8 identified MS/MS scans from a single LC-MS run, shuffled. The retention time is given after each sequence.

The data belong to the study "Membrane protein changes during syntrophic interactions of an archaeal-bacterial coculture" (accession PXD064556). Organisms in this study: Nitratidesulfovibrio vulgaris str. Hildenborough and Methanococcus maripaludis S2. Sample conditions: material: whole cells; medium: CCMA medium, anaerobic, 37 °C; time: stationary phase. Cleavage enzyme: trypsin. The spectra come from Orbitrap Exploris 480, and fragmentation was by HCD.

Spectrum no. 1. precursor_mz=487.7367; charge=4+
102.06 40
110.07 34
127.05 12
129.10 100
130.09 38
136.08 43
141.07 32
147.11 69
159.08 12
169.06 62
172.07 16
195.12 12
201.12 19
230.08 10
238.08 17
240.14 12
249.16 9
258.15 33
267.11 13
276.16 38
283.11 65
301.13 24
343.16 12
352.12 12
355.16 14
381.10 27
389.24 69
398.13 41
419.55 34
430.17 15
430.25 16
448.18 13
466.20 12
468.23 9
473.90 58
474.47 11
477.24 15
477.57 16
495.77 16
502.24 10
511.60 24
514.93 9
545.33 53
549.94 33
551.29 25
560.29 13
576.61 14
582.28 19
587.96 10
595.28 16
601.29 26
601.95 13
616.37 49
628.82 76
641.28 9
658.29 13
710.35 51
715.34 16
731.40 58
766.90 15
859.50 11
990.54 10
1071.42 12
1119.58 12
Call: EGNDLYHEMKDAGVLEK (confidence 99%)
Assigned peaks:
102.06 40 a1
110.07 34 immonium H
127.05 12 n/a
129.10 100 y1-18
130.09 38 y1-17
136.08 43 immonium Y
141.07 32 n/a
147.11 69 y1
159.08 12 a2
169.06 62 b2-18
172.07 16 internal GN
195.12 12 y3^2
201.12 19 n/a
230.08 10 internal ND
238.08 17 n/a
240.14 12 n/a
249.16 9 n/a
258.15 33 y2-18
267.11 13 internal HE
276.16 38 y2
283.11 65 b3-18
301.13 24 internal YH
343.16 12 internal NDL
352.12 12 n/a
355.16 14 n/a
381.10 27 n/a
389.24 69 y3
398.13 41 b4-18
419.55 34 y11^3
430.17 15 internal YHE
430.25 16 y8^2
448.18 13 n/a
466.20 12 n/a
468.23 9 n/a
473.90 58 y12^3
474.47 11 n/a
477.24 15 n/a
477.57 16 n/a
495.77 16 y9^2
502.24 10 n/a
511.60 24 y13^3
514.93 9 n/a
545.33 53 y5
549.94 33 y14^3
551.29 25 y10-18^2
560.29 13 y10^2
576.61 14 n/a
582.28 19 n/a
587.96 10 y15^3
595.28 16 n/a
601.29 26 n/a
601.95 13 n/a
616.37 49 y6
628.82 76 y11^2
641.28 9 n/a
658.29 13 n/a
710.35 51 y12^2
715.34 16 n/a
731.40 58 y7
766.90 15 y13^2
859.50 11 y8
990.54 10 y9
1071.42 12 b9-18
1119.58 12 y10
Elution time: 26.0 minutes

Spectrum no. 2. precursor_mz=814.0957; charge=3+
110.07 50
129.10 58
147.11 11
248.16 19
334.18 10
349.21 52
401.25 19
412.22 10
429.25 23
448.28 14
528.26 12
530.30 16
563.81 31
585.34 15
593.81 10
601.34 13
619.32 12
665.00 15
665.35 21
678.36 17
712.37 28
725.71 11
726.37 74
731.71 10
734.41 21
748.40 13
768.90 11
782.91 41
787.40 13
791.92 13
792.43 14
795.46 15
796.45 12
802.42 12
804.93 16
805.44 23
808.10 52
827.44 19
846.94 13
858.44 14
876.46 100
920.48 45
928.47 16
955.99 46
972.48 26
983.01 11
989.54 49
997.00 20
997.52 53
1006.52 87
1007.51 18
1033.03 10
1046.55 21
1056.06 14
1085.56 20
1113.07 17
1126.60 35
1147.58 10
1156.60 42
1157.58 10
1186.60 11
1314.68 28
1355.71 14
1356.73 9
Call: KSNVTAGEAGGITQHIGAYHVTTK (confidence 99%)
Assigned peaks:
110.07 50 immonium H
129.10 58 y1-18
147.11 11 y1
248.16 19 y2
334.18 10 n/a
349.21 52 y3
401.25 19 a4
412.22 10 b4-17
429.25 23 b4
448.28 14 y4
528.26 12 n/a
530.30 16 b5
563.81 31 y10^2
585.34 15 y5
593.81 10 b13^2
601.34 13 b6
619.32 12 y11-17^2
665.00 15 n/a
665.35 21 n/a
678.36 17 y12^2
712.37 28 n/a
725.71 11 n/a
726.37 74 b15^2
731.71 10 n/a
734.41 21 n/a
748.40 13 y6
768.90 11 n/a
782.91 41 b16^2
787.40 13 b8
791.92 13 y15^2
792.43 14 y15^2 isotope
795.46 15 n/a
796.45 12 n/a
802.42 12 y7-17
804.93 16 n/a
805.44 23 n/a
808.10 52 prec-18^3
827.44 19 y16^2
846.94 13 b18^2
858.44 14 b9
876.46 100 y8
920.48 45 y18^2
928.47 16 b19^2
955.99 46 y19^2
972.48 26 b11
983.01 11 n/a
989.54 49 y9
997.00 20 b20^2
997.52 53 y20-18^2
1006.52 87 y20^2
1007.51 18 n/a
1033.03 10 n/a
1046.55 21 b21^2
1056.06 14 y21^2
1085.56 20 b12
1113.07 17 y22^2
1126.60 35 y10
1147.58 10 b23^2
1156.60 42 y23^2
1157.58 10 n/a
1186.60 11 b13
1314.68 28 b14
1355.71 14 y12
1356.73 9 n/a
Elution time: 17.9 minutes

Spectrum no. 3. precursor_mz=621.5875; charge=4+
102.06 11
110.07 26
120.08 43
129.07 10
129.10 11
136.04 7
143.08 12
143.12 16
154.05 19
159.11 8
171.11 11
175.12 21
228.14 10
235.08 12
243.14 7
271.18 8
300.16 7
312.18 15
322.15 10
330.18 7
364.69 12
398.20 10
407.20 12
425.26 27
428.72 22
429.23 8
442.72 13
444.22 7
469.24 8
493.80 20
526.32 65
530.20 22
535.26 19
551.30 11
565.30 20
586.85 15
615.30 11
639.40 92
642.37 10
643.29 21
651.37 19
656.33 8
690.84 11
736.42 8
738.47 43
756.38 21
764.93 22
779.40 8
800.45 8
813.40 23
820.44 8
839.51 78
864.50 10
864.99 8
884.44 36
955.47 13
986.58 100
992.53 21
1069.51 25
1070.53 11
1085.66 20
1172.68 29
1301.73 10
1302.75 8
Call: SM[Oxidation]TGHLLGAAGGLESVFTVLTLHR (confidence 99%)
Assigned peaks:
102.06 11 immonium E
110.07 26 immonium H
120.08 43 immonium F
129.07 10 internal GA
129.10 11 n/a
136.04 7 n/a
143.08 12 internal AA
143.12 16 internal LG-28
154.05 19 n/a
159.11 8 n/a
171.11 11 internal LG
175.12 21 y1
228.14 10 internal GGL
235.08 12 b2
243.14 7 internal LE
271.18 8 n/a
300.16 7 internal GLE
312.18 15 y2
322.15 10 b6^2
330.18 7 n/a
364.69 12 n/a
398.20 10 b8-18^2
407.20 12 b8^2
425.26 27 y3
428.72 22 n/a
429.23 8 n/a
442.72 13 b9^2
444.22 7 n/a
469.24 8 b10-18^2
493.80 20 y8^2
526.32 65 y4
530.20 22 b5
535.26 19 b12^2
551.30 11 n/a
565.30 20 n/a
586.85 15 y10^2
615.30 11 n/a
639.40 92 y5
642.37 10 y11-18^2
643.29 21 b6
651.37 19 y11^2
656.33 8 b14^2
690.84 11 b15-18^2
736.42 8 y13^2
738.47 43 y6
756.38 21 b7
764.93 22 y14^2
779.40 8 n/a
800.45 8 y15^2
813.40 23 b8
820.44 8 n/a
839.51 78 y7
864.50 10 n/a
864.99 8 n/a
884.44 36 b9
955.47 13 b10
986.58 100 y8
992.53 21 n/a
1069.51 25 b12
1070.53 11 n/a
1085.66 20 y9
1172.68 29 y10
1301.73 10 y11
1302.75 8 n/a
Elution time: 44.3 minutes

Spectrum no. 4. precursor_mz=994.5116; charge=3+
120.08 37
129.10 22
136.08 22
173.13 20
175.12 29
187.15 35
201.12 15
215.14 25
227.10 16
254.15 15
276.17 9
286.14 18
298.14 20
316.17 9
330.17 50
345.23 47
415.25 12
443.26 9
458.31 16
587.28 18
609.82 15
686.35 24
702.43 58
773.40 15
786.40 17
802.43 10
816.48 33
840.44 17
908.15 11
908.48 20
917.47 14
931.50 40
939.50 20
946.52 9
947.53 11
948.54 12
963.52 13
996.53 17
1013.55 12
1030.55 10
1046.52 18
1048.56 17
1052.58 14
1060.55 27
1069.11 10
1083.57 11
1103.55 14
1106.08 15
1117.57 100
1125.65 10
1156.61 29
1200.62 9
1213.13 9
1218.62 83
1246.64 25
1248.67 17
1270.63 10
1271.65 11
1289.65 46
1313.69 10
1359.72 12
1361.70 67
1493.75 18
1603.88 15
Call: TLDIGGDKPVSYLEGFATGEDNPFLGLR (confidence 99%)
Assigned peaks:
120.08 37 immonium F
129.10 22 n/a
136.08 22 immonium Y
173.13 20 n/a
175.12 29 y1
187.15 35 a2
201.12 15 n/a
215.14 25 b2
227.10 16 n/a
254.15 15 n/a
276.17 9 n/a
286.14 18 internal DIG
298.14 20 n/a
316.17 9 n/a
330.17 50 b3
345.23 47 y3
415.25 12 n/a
443.26 9 n/a
458.31 16 y4
587.28 18 n/a
609.82 15 y11^2
686.35 24 n/a
702.43 58 y6
773.40 15 b15^2
786.40 17 n/a
802.43 10 n/a
816.48 33 y7
840.44 17 n/a
908.15 11 n/a
908.48 20 n/a
917.47 14 n/a
931.50 40 y8
939.50 20 n/a
946.52 9 n/a
947.53 11 n/a
948.54 12 n/a
963.52 13 n/a
996.53 17 b10
1013.55 12 n/a
1030.55 10 n/a
1046.52 18 n/a
1048.56 17 n/a
1052.58 14 n/a
1060.55 27 y9
1069.11 10 n/a
1083.57 11 b11
1103.55 14 n/a
1106.08 15 n/a
1117.57 100 y10
1125.65 10 n/a
1156.61 29 n/a
1200.62 9 n/a
1213.13 9 n/a
1218.62 83 y11
1246.64 25 b12
1248.67 17 n/a
1270.63 10 n/a
1271.65 11 y12-18
1289.65 46 y12
1313.69 10 n/a
1359.72 12 b13
1361.70 67 n/a
1493.75 18 y14
1603.88 15 n/a
Elution time: 47.9 minutes

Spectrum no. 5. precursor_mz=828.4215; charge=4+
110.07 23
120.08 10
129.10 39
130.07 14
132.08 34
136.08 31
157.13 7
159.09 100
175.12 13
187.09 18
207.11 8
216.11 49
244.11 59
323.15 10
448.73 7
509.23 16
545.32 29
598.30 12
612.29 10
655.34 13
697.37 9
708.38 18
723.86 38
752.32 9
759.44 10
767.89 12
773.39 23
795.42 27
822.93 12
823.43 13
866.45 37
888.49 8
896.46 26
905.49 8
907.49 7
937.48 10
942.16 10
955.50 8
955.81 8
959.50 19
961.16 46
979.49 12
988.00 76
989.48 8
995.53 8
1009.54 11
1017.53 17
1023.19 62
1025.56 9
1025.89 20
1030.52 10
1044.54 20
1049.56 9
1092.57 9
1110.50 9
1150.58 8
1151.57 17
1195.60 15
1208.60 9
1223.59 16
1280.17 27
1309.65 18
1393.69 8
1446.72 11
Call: GWWGGAHPFNLLGWSVVHNGEITSYGANKR (confidence 99%)
Assigned peaks:
110.07 23 immonium H
120.08 10 immonium F
129.10 39 n/a
130.07 14 n/a
132.08 34 n/a
136.08 31 immonium Y
157.13 7 n/a
159.09 100 immonium W
175.12 13 y1
187.09 18 n/a
207.11 8 n/a
216.11 49 a2
244.11 59 b2
323.15 10 internal GGAH
448.73 7 y8^2
509.23 16 n/a
545.32 29 y5
598.30 12 n/a
612.29 10 b11^2
655.34 13 y12^2
697.37 9 n/a
708.38 18 y6
723.86 38 y13^2
752.32 9 b7
759.44 10 n/a
767.89 12 n/a
773.39 23 y14^2
795.42 27 y7
822.93 12 y15^2
823.43 13 y15^2 isotope
866.45 37 y16^2
888.49 8 n/a
896.46 26 y8
905.49 8 n/a
907.49 7 n/a
937.48 10 n/a
942.16 10 y26^3
955.50 8 n/a
955.81 8 n/a
959.50 19 y17^2
961.16 46 y27^3
979.49 12 y18-17^2
988.00 76 y18^2
989.48 8 n/a
995.53 8 n/a
1009.54 11 y9
1017.53 17 n/a
1023.19 62 y28^3
1025.56 9 n/a
1025.89 20 n/a
1030.52 10 n/a
1044.54 20 y19^2
1049.56 9 n/a
1092.57 9 y20-17^2
1110.50 9 b10
1150.58 8 n/a
1151.57 17 b21^2
1195.60 15 y11
1208.60 9 n/a
1223.59 16 b11
1280.17 27 y23^2
1309.65 18 y12
1393.69 8 b13
1446.72 11 y13
Elution time: 39.0 minutes

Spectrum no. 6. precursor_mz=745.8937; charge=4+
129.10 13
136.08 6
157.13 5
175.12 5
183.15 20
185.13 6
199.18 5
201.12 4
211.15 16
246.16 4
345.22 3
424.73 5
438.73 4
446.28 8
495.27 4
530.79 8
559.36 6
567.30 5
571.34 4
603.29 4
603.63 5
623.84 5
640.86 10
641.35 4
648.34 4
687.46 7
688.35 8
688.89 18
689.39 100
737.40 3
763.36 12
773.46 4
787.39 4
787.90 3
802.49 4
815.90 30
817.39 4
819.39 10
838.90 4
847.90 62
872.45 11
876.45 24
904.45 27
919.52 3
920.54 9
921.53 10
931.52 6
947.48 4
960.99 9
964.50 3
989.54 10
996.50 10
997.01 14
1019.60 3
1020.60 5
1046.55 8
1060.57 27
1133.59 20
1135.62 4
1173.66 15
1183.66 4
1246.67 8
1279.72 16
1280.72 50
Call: YKDLQDIIAILGM[Oxidation]DELSDEDKLTVAR (confidence 99%)
Assigned peaks:
129.10 13 n/a
136.08 6 immonium Y
157.13 5 internal IA-28
175.12 5 y1
183.15 20 n/a
185.13 6 internal IA
199.18 5 n/a
201.12 4 internal LS
211.15 16 n/a
246.16 4 y2
345.22 3 y3
424.73 5 n/a
438.73 4 b7^2
446.28 8 y4
495.27 4 b8^2
530.79 8 b9^2
559.36 6 y5
567.30 5 y10^2
571.34 4 n/a
603.29 4 n/a
603.63 5 n/a
623.84 5 y11^2
640.86 10 n/a
641.35 4 n/a
648.34 4 b5
687.46 7 y6
688.35 8 n/a
688.89 18 n/a
689.39 100 n/a
737.40 3 b13-17^2
763.36 12 b6
773.46 4 n/a
787.39 4 n/a
787.90 3 n/a
802.49 4 y7
815.90 30 y15-64^2
817.39 4 n/a
819.39 10 y14^2
838.90 4 y15-18^2
847.90 62 y15^2
872.45 11 y16-64^2
876.45 24 b7
904.45 27 y16^2
919.52 3 n/a
920.54 9 n/a
921.53 10 n/a
931.52 6 y8
947.48 4 n/a
960.99 9 y17^2
964.50 3 y18-64^2
989.54 10 b8
996.50 10 y18^2
997.01 14 y18^2 isotope
1019.60 3 n/a
1020.60 5 n/a
1046.55 8 y9
1060.57 27 b9
1133.59 20 y10
1135.62 4 n/a
1173.66 15 b10
1183.66 4 n/a
1246.67 8 y11
1279.72 16 n/a
1280.72 50 n/a
Elution time: 45.9 minutes

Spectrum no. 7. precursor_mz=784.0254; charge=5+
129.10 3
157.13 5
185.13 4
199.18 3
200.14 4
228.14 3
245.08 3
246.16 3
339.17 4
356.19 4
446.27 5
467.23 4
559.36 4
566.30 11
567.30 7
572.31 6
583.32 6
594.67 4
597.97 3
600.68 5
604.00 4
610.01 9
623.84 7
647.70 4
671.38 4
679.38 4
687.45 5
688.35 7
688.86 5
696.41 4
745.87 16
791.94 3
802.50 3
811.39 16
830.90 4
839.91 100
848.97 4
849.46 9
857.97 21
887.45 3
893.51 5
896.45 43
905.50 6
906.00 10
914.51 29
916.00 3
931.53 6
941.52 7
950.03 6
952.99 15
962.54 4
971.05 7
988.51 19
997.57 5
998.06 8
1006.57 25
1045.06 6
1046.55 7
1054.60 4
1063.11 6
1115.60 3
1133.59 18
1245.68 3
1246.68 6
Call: QVQQVLQKYKDLQDIIAILGMDELSDEDKLTVAR (confidence 99%)
Assigned peaks:
129.10 3 n/a
157.13 5 internal IA-28
185.13 4 internal IA
199.18 3 n/a
200.14 4 a2
228.14 3 b2
245.08 3 internal DE
246.16 3 y2
339.17 4 b3-17
356.19 4 b3
446.27 5 y4
467.23 4 b4-17
559.36 4 y5
566.30 11 b5-17
567.30 7 y10^2
572.31 6 b14^3
583.32 6 b5
594.67 4 n/a
597.97 3 y16^3
600.68 5 n/a
604.00 4 n/a
610.01 9 b15^3
623.84 7 y11^2
647.70 4 b16^3
671.38 4 b17^3
679.38 4 b6-17
687.45 5 y6
688.35 7 n/a
688.86 5 n/a
696.41 4 b6
745.87 16 y13^2
791.94 3 b13-17^2
802.50 3 n/a
811.39 16 y14^2
830.90 4 y15-18^2
839.91 100 y15^2
848.97 4 b14-18^2
849.46 9 b14-17^2
857.97 21 b14^2
887.45 3 y16-18^2
893.51 5 n/a
896.45 43 y16^2
905.50 6 b15-18^2
906.00 10 b15-17^2
914.51 29 b15^2
916.00 3 n/a
931.53 6 y8
941.52 7 n/a
950.03 6 n/a
952.99 15 y17^2
962.54 4 b16-17^2
971.05 7 b16^2
988.51 19 y18^2
997.57 5 n/a
998.06 8 b17-17^2
1006.57 25 b17^2
1045.06 6 y19^2
1046.55 7 y9
1054.60 4 b18-17^2
1063.11 6 b18^2
1115.60 3 n/a
1133.59 18 y10
1245.68 3 n/a
1246.68 6 y11
Elution time: 49.1 minutes

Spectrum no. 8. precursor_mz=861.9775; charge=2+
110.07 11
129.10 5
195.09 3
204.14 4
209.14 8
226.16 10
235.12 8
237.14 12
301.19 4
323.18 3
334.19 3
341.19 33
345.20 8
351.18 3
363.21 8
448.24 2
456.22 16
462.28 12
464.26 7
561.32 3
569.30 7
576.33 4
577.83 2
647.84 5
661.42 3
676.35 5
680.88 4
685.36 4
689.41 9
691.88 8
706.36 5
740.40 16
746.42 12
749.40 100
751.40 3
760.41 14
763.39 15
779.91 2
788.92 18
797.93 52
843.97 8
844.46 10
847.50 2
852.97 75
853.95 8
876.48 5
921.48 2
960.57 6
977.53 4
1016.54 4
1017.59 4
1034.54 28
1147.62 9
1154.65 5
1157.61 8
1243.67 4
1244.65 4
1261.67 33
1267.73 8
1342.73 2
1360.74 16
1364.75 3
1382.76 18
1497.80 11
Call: KPHVNIGTIGHIDHGK (confidence 99%)
Assigned peaks:
110.07 11 immonium H
129.10 5 y1-18
195.09 3 internal GH
204.14 4 y2
209.14 8 internal HV-28
226.16 10 b2
235.12 8 internal PH
237.14 12 internal HV
301.19 4 n/a
323.18 3 y3-18
334.19 3 internal PHV
341.19 33 y3
345.20 8 b3-18
351.18 3 internal HVN
363.21 8 b3
448.24 2 internal PHVN
456.22 16 y4
462.28 12 b4
464.26 7 internal HVNI
561.32 3 internal PHVNI
569.30 7 y5
576.33 4 b5
577.83 2 b11^2
647.84 5 n/a
661.42 3 a6
676.35 5 n/a
680.88 4 y13^2
685.36 4 n/a
689.41 9 b6
691.88 8 b13^2
706.36 5 y6
740.40 16 y14-18^2
746.42 12 n/a
749.40 100 y14^2
751.40 3 b14-18^2
760.41 14 b14^2
763.39 15 y7
779.91 2 b15-18^2
788.92 18 b15^2
797.93 52 y15^2
843.97 8 n/a
844.46 10 n/a
847.50 2 n/a
852.97 75 prec-18^2
853.95 8 n/a
876.48 5 y8
921.48 2 n/a
960.57 6 b9
977.53 4 n/a
1016.54 4 y10-18
1017.59 4 b10
1034.54 28 y10
1147.62 9 y11
1154.65 5 b11
1157.61 8 n/a
1243.67 4 n/a
1244.65 4 y12-17
1261.67 33 y12
1267.73 8 b12
1342.73 2 y13-18
1360.74 16 y13
1364.75 3 b13-18
1382.76 18 b13
1497.80 11 y14
Elution time: 11.8 minutes